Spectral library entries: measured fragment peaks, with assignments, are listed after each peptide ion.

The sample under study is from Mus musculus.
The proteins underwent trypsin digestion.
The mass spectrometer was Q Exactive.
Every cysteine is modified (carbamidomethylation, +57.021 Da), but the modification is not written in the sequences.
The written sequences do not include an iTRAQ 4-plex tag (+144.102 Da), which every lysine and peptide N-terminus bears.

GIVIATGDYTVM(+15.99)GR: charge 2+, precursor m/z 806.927
110.071,17.6;
136.076,14.0 imm(Y);
145.109,25.7 tag ion;
158.092,9.3 y1-NH3;
174.135,14.7 a1;
175.119,33.3 y1;
202.130,55.2 b1;
232.140,12.7 y2;
246.156,12.2;
258.121,6.9;
274.151,13.0;
287.220,50.3 a2;
291.215,23.7;
298.150,7.9;
314.230,6.9;
315.215,100.0 b2;
362.253,9.3;
386.288,34.1 a3;
388.228,7.0;
402.210,12.1;
414.283,94.5 b3;
508.288,7.0;
515.295,13.7 y5-CH4SO;
527.367,22.1 b4;
548.332,11.3;
549.279,7.3;
598.403,7.6 b5;
644.336,13.7;
663.320,20.7;
678.357,60.7 y6-CH4SO;
742.387,38.8;
793.382,6.9 y7-CH4SO;
835.367,8.6;
850.403,14.4 y8-CH4SO;
871.501,9.2 b8;
951.457,23.3 y9-CH4SO;
1022.491,44.8 y10-CH4SO;
1135.570,37.5 y11-CH4SO;
1234.639,22.6 y12-CH4SO;
1404.752,15.7
Confidence: 99%

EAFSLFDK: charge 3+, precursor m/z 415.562
110.071,5.1;
120.081,100.0 imm(F);
145.108,11.2 tag ion;
175.119,5.7;
183.149,4.6;
228.182,3.1;
246.157,9.4 a1;
246.193,4.6;
258.193,3.6;
268.177,4.4;
274.152,22.1 b1;
289.212,4.1;
289.657,2.8;
291.215,95.7 y1;
301.199,3.8;
317.194,4.5 a2;
330.208,5.3;
344.976,2.8;
345.189,25.9 b2;
353.206,7.0;
362.252,4.9;
371.277,2.9;
372.752,3.6;
388.268,4.5;
404.299,2.8;
406.242,48.3 y2;
464.263,21.2 a3;
484.362,2.9;
485.321,5.5;
492.258,25.0 b3;
536.320,3.6;
549.280,3.5;
551.296,7.8 a4;
553.311,24.7 y3;
559.276,2.9;
560.278,3.0;
561.279,53.4 b4-H2O;
579.290,18.5 b4;
674.364,4.0 b5-H2O;
683.388,6.0
Confidence: 99%

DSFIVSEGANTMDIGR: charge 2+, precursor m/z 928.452
145.109,30.7 tag ion;
158.092,9.1 y1-NH3;
175.119,35.5 y1;
188.151,15.2;
202.130,9.3;
230.198,10.7;
232.140,10.2 y2;
258.193,21.3;
260.136,26.9 b1;
301.200,10.8;
303.180,15.0;
345.224,73.1 y3;
347.169,29.9 b2;
374.251,16.3;
400.268,14.3;
402.247,24.9;
448.232,15.9;
464.225,9.1;
466.242,60.8 a3;
476.226,28.0 b3-H2O;
485.283,13.9;
489.261,8.0;
494.237,100.0 b3;
543.326,13.1;
544.328,26.5;
546.282,32.9;
549.283,16.5;
568.320,13.0;
579.326,17.7 a4;
607.320,39.0 b4;
615.366,14.4;
617.357,23.2;
632.320,8.3;
645.352,38.1;
758.435,12.3;
815.464,11.2;
864.496,14.1;
934.443,24.3 y9;
1150.515,36.9 y11;
1249.583,24.5 y12
Confidence: 99%

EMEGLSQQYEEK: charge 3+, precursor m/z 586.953
101.071,10.6 imm(Q);
136.076,33.4 imm(Y);
145.108,19.8 tag ion;
175.119,7.2;
216.098,15.8 internal-SQ;
246.156,8.4 a1;
247.108,8.8;
274.152,19.8 b1;
291.215,59.6 y1;
308.172,6.8;
392.262,16.7;
402.247,20.6 y2-H2O;
405.193,12.4 b2;
411.709,6.4 y5-H2O++;
420.258,40.9 y2;
423.199,30.1;
523.303,29.5;
531.290,25.5 y3-H2O;
534.235,25.4 b3;
536.284,6.5;
549.300,37.9 y3;
589.253,6.5;
591.257,100.0 b4;
600.275,6.8;
638.330,20.0;
651.311,24.7;
676.346,24.4 a5;
704.341,39.7 b5;
712.364,43.3 y4;
751.414,17.7;
773.363,25.3 b6-H2O;
791.374,10.8 b6;
823.397,17.6 y5-NH3;
840.423,6.8 y5;
866.441,21.9;
900.513,7.6;
901.420,6.8 b7-H2O;
946.546,7.1;
1028.512,7.1;
1029.500,44.8
Confidence: 99%

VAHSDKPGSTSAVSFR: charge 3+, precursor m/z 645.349
110.071,25.2 imm(H);
120.081,7.4 imm(F);
145.108,37.8 tag ion;
158.092,8.2 y1-NH3;
175.119,41.4 y1;
181.108,7.4 internal-AH-CO;
207.113,8.9;
209.103,14.5 internal-AH;
216.182,9.2 a1;
228.182,10.6;
244.177,15.9 b1;
274.187,9.0;
291.215,12.0;
315.215,10.2 b2;
340.125,8.9 internal-HSD;
392.192,6.7 y3-NH3;
409.219,9.9 y3;
411.162,8.3 internal-AHSD;
424.279,10.8 a3;
433.289,7.3;
463.769,11.1 b6++;
475.263,10.1 internal-SDK;
531.290,18.1;
579.325,7.2 y5;
640.858,46.4 y11++;
654.333,20.6 b5;
666.358,12.1 y6;
683.358,6.8;
741.887,16.6 y13++;
767.405,11.7 y7;
769.433,8.6;
782.427,7.6;
810.416,10.3 y14++;
845.935,11.9 y15++;
854.437,8.4 y8;
895.468,16.0;
911.457,19.6 y9;
1008.510,100.0 y10;
1136.604,17.9;
1280.715,6.9 y11
Confidence: 99%